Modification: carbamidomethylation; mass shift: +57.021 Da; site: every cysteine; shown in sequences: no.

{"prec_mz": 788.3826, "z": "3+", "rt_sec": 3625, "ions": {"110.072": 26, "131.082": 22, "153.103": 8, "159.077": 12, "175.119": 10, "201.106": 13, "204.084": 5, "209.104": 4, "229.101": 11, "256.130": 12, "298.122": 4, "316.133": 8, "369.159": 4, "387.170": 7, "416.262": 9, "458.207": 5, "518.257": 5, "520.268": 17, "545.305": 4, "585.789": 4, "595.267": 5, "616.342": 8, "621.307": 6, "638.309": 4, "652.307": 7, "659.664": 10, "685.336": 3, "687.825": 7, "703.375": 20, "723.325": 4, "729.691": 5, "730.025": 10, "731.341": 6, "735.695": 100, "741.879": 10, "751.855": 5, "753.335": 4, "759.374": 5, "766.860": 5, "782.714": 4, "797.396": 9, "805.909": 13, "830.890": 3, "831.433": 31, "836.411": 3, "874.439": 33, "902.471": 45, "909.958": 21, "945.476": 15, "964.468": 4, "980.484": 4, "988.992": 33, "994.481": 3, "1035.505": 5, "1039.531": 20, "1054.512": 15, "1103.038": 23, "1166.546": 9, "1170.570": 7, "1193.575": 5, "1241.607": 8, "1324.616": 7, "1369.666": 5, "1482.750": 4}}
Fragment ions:
y1+ +R 175.119
y3+ +LQ 416.262
y4+ +E 545.305
y5+ +A 616.342
y6+ +S 703.375
y7+ +Q 831.433
y8+ +A 902.471
y9+ +H 1039.531
y9++ 520.268
y10+ +M 1170.570
y10++ 585.789
y11+ +A 1241.607
y11++ 621.307
y12+ +Q 1369.666
y12++ 685.336
y13+ +L 1482.750
y13++ 741.879
y14++ +Q 805.909
y15++ +H 874.439
y16++ +A 909.958
y17++ +A 945.476
y18++ +S 988.992
y19++ +M 1054.512
y20++ +P 1103.038
y20+++ 735.695
y21+++ +A 759.374
b2+ +SA 159.077
b3+ +P 256.130
b4+ +M 387.170
b8+ 753.335
b10+ +QL 994.481
b12+ +QA 1193.575
b13+ +M 1324.616
b14++ +H 731.341
b15++ +A 766.860
b16++ +Q 830.890
y14-NH3++ 797.396
y18-NH3++ 980.484
b4-H2O+ 369.159
a2+ 131.082
parent-NH3+++ 782.714
internal PM-CO 201.106
internal AH 209.104
internal PM 229.101
internal PMS-H2O 298.122
internal PMS 316.133
internal PMSAA 458.207
internal PMSAAH 595.267
imm H 110.072
Likeliest peptide: SAPMSAAHQLQAMHAQSAELQR 90%
PTMs: none
Formula: C97H159N33O32S2
Precursor error: -0.4 ppm
Protein match: Atrophin-1 (ATN1, P54259)
Position in protein: 1131-1152
Organism: Homo sapiens
Precursor neutral mass: 2362.126 Da
Residues whose order the peaks leave open: L20-Q21

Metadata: The specimen is from Homo sapiens. Recorded for this sample: strain: U2OS; material: cells; method: Q Exactive HF; fraction: F3. Fragmentation mode: HCD.